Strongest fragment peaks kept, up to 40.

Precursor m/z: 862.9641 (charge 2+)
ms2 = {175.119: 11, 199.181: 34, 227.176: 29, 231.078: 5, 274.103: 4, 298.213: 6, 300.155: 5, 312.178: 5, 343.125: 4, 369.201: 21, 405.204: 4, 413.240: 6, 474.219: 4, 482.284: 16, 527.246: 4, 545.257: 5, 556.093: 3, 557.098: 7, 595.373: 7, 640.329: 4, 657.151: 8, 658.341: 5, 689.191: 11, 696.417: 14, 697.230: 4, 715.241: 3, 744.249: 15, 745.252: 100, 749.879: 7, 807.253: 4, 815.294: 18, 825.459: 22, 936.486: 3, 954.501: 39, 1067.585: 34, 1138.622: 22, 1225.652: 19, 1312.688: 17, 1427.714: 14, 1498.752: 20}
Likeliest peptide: LLAN(deam)SSALEETILGHR - 0.99
Modifications: deamidation on N4 | Formula: C74H125N21O26 | Calculated monoisotopic mass: 1723.9105 Da | Precursor error: +1.8 ppm | Intensity explained: 65% | Cleavages seen: 14 of 15 | Observed mass: 1723.914 Da | Residues whose order the peaks leave open: none
Identified fragments: 175.119 y1, 312.178 y2, 369.201 y3, 482.284 y4, 595.373 y5, 696.417 y6, 825.459 y7, 954.501 y8, 1067.585 y9, 1138.622 y10, 1225.652 y11, 1312.688 y12, 1427.714 y13, 1498.752 y14, 749.879 y14^2, 227.176 b2, 298.213 b3, 413.240 b4, 658.341 b7, 936.486 y8-H2O, 640.329 b7-H2O, 199.181 a2, 274.103 int(AN(deam)S), 300.155 int(LAN(deam))

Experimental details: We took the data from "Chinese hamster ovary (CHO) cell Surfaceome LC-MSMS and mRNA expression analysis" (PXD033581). The sample under study is from Cricetulus griseus. Sample details: strain: CHO cells; material: cells; extract: cell surface capture N-glycopeptides (biotin hydrazide, streptavidin, PNGaseF release). enzyme=trypsin. Mass spectrometer: Q Exactive HF-X.